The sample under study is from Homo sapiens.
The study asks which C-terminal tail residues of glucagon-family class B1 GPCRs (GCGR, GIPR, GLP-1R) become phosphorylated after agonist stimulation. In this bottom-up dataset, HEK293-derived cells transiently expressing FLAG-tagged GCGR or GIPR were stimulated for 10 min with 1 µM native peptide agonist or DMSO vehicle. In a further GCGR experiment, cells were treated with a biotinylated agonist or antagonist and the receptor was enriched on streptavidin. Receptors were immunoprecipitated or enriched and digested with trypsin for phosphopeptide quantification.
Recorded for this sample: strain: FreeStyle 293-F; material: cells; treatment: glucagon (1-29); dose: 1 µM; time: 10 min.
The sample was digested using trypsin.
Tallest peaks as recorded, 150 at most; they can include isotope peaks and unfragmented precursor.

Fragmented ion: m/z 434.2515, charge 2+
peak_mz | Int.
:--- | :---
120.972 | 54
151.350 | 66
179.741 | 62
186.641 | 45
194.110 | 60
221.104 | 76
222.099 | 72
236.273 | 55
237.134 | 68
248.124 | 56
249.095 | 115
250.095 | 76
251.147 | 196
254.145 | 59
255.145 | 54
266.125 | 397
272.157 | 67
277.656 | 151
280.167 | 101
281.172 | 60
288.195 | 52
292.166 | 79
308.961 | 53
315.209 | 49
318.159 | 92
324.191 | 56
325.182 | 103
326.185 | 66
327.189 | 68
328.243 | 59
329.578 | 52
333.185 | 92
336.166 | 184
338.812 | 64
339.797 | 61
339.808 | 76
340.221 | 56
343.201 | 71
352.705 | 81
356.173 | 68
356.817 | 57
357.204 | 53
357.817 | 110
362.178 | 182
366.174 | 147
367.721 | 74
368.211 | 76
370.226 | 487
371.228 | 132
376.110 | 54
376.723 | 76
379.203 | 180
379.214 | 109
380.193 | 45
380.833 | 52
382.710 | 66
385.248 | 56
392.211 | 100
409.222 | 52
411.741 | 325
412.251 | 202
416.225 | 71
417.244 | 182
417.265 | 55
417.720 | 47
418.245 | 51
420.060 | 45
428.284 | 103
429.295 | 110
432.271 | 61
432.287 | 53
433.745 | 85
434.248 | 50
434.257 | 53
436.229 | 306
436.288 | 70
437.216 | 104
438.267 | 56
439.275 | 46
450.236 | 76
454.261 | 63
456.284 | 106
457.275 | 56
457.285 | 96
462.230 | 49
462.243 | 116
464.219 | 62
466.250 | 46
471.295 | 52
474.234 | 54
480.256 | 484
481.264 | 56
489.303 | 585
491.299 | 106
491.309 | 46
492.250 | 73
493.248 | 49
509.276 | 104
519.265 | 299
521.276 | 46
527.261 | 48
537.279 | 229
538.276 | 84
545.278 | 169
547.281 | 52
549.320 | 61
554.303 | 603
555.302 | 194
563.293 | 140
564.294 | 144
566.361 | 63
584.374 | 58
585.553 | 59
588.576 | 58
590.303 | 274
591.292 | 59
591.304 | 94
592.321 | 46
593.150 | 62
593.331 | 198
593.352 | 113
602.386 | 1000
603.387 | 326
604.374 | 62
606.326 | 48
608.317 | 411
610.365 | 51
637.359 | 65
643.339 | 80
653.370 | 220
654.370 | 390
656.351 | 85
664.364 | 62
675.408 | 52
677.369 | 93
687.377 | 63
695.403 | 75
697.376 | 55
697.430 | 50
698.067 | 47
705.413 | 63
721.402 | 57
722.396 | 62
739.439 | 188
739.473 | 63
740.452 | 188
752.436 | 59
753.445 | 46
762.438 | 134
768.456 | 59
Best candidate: (cam)-AHLGTALK (prob. 0.85)
Molecular formula: C38H66N12O11; Theoretical neutral mass: 866.4974 Da; Precursor mass error: -10.3 ppm; Bond coverage: 7 of 7; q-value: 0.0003; Protein match: Small ribosomal subunit protein uS12 (RPS23, P62266); Location: 30-37; Order taken from the database: none
What each peak is: 266.13 (b2), 370.23 (y7²⁺), 379.21 (b3), 409.22 (internal-HLGT), 432.29 (y4), 434.26 (parent²⁺), 436.23 (b4), 471.30 (y5-H2O), 489.30 (y5), 519.27 (b5-H2O), 537.28 (b5), 584.37 (y6-H2O), 590.30 (b6-H2O), 591.30 (b6-H2O+i), 602.39 (y6), 603.39 (y6+i), 608.32 (b6), 721.40 (b7), 739.44 (y7)